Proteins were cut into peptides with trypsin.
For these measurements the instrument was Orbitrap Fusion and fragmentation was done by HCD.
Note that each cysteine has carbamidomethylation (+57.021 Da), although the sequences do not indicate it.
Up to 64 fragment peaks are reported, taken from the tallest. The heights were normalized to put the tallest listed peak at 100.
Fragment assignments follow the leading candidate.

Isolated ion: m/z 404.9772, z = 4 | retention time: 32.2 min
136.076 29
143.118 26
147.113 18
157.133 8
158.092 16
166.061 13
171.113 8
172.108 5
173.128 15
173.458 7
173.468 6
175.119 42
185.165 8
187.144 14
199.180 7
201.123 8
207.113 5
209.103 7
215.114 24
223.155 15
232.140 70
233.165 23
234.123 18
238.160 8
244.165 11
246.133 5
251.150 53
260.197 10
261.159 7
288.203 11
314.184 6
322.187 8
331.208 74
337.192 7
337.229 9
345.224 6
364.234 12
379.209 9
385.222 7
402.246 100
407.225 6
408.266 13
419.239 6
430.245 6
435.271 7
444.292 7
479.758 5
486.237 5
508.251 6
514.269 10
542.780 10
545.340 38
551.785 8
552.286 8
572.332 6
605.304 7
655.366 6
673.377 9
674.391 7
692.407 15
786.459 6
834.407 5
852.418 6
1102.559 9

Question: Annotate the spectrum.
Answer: 175.119 (y1); 232.140 (y2); 331.208 (y3); 402.246 (y4); 251.150 (b2); 364.234 (b3); 435.271 (b4); 572.332 (b5); 673.377 (b6); 337.192 (b6^2); 786.459 (b7); 479.758 (b9^2); 1102.559 (b11); 551.785 (b11^2); 158.092 (y1-NH3); 215.114 (y2-NH3); 314.184 (y3-NH3); 385.222 (y4-NH3); 655.366 (b6-H2O); 514.269 (b10-H2O^2); 542.780 (b11-H2O^2); 223.155 (a2); 143.118 (int. GL-CO); 171.113 (int. GL); 209.103 (int. AH); 322.187 (int. HLA); 552.286 (b11^2 iso1)

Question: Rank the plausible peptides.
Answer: LHLAHTLN(+0.98)GSGLAVGR (0.95)

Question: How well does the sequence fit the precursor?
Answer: From the calculated m/z, 404.9771, an error of +0.2 ppm follows.

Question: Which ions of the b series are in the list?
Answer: b2, b3, b4, b5, b6, b7, b9 and b11.